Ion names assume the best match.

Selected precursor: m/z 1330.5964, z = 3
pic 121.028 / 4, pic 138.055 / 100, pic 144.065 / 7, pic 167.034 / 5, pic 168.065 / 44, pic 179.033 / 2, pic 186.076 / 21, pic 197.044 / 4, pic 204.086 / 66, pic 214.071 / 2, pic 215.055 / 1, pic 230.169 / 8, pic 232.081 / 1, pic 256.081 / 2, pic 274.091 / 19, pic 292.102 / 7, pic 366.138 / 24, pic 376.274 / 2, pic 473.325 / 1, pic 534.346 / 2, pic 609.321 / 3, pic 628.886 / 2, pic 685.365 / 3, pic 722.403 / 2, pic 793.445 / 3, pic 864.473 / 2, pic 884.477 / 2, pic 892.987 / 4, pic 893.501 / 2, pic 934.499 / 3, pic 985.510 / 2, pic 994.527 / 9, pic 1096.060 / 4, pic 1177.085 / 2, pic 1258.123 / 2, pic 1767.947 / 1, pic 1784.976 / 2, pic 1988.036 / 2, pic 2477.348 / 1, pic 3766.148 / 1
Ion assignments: 376.274 -> y1, 534.346 -> y3, 609.321 -> b3, 722.403 -> b4, 793.445 -> b5, 864.473 -> b6, 138.055 -> oxonium HexNAc fragment, 144.065 -> oxonium HexNAc fragment, 168.065 -> oxonium HexNAc-2H2O, 186.076 -> oxonium HexNAc-H2O, 204.086 -> oxonium HexNAc, 274.091 -> oxonium NeuAc-H2O, 292.102 -> oxonium NeuAc, 366.138 -> oxonium HexHexNAc, 892.987 -> Y0²⁺, 994.527 -> Y1²⁺, 1096.060 -> Y2²⁺, 1177.085 -> Y3²⁺, 1258.123 -> Y4²⁺, 1784.976 -> Y0, 1988.036 -> Y1, 230.169 -> tag ion
Rank 1: [TMT6plex]-TFMLAASWN[Glycan:HexNAc4Hex5NeuAc2]GTK[TMT6plex] (0.90)
Modified residues: a TMT 6/10/11-plex tag on the N-terminus, an N-glycan of composition HexNAc4Hex5NeuAc2 on N9 and a TMT 6/10/11-plex tag on K12
Chemical formula: C160[13C]8H267N23[15N]2O82S
Precursor error: +6.3 ppm
Cleavages seen: 6 of 11
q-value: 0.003
Observed mass: 3988.767 Da
Order taken from the database: T1-M3, S7-N9, G10-T11

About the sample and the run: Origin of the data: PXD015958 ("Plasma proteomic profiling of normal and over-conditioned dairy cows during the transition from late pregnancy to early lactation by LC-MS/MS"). The specimen is from Bos taurus. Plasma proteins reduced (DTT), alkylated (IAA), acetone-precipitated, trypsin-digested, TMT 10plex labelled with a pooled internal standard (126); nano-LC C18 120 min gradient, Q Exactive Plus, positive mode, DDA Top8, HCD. Sample details: strain: Holstein; material: blood plasma. Cleavage enzyme: trypsin. Measured on Q Exactive Plus.